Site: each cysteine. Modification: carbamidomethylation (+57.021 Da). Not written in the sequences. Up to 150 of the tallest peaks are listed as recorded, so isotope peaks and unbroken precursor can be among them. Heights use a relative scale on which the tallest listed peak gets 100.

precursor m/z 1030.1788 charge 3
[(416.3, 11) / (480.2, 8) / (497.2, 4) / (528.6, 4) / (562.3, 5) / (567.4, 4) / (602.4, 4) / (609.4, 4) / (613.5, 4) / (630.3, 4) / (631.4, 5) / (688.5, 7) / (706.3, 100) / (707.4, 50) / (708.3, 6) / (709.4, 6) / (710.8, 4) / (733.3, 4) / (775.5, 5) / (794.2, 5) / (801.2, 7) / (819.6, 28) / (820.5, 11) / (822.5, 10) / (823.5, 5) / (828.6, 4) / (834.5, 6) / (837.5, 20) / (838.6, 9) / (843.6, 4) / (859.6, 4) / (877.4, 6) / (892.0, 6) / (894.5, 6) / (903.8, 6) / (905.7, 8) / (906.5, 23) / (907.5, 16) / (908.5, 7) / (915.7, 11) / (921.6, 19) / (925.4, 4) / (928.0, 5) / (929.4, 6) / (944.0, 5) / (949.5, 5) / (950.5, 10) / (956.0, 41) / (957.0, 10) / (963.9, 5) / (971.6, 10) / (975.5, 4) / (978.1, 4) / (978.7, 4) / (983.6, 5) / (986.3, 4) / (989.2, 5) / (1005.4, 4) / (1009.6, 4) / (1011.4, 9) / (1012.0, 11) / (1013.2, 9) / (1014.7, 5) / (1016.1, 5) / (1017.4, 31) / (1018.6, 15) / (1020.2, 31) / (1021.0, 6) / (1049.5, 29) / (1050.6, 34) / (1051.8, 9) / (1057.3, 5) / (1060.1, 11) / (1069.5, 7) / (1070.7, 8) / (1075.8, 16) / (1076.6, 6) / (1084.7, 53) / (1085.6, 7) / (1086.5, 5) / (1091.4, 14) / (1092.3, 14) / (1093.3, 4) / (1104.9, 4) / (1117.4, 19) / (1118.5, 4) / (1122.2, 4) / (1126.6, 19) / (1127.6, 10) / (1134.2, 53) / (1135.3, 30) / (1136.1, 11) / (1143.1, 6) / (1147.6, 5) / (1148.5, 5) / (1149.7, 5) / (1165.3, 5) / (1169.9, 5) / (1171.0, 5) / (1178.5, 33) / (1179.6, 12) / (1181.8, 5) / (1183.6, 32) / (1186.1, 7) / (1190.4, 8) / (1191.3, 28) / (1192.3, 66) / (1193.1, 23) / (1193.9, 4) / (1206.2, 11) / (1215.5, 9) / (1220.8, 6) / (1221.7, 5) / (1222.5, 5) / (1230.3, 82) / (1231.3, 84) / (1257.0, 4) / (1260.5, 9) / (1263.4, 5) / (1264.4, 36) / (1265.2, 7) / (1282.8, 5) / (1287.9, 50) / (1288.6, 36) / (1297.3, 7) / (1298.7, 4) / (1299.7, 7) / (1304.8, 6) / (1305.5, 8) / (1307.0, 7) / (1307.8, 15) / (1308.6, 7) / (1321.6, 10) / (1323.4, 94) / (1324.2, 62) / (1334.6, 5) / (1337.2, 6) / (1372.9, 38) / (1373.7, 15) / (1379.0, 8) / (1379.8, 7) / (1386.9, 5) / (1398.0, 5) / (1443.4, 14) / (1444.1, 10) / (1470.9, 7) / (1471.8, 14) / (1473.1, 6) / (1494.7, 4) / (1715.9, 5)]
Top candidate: KGYEVLFLVEPVDEYCIQSLPEFEGK (near certain, 99%)
Precursor error: -0.2 ppm
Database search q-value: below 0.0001
Measured neutral mass: 3087.515 Da
Residues whose order the peaks leave open: K1-F7, P11-Y15, I17-Q18, F23-K26
Labelled peaks: 480.2: y4 | 609.4: y5 | 706.3: y6 | 707.4: y6 iso1 | 819.6: y7 | 820.5: y7 iso1 | 837.5: b7 | 838.6: b7 iso1 | 906.5: y8 | 950.5: b8 | 956.0: y16^2 | 971.6: b16^2 | 1020.2: y17^2 | 1049.5: b9 | 1092.3: b18^2 | 1126.6: y19^2 or b19-H2O^2 | 1147.6: y10 | 1178.5: b10 | 1179.6: b10 iso1 | 1192.3: b20^2 | 1307.8: y11 | 1308.6: y11 iso1 | 1443.4: b24^2 or y24-H2O^2

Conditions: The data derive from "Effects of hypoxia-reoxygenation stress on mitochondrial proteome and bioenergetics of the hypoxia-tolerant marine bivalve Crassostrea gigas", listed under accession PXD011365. The origin of the sample is Magallana gigas. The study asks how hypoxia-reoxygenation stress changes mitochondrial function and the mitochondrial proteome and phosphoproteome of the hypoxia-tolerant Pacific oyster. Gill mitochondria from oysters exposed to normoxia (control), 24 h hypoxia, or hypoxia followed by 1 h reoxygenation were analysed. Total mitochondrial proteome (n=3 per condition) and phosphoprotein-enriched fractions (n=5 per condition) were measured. The sample: material: gill mitochondria; extract: phosphoprotein-enriched mitochondrial proteins. The digestion used trypsin. Expect fragment mass errors of up to 0.5 m/z.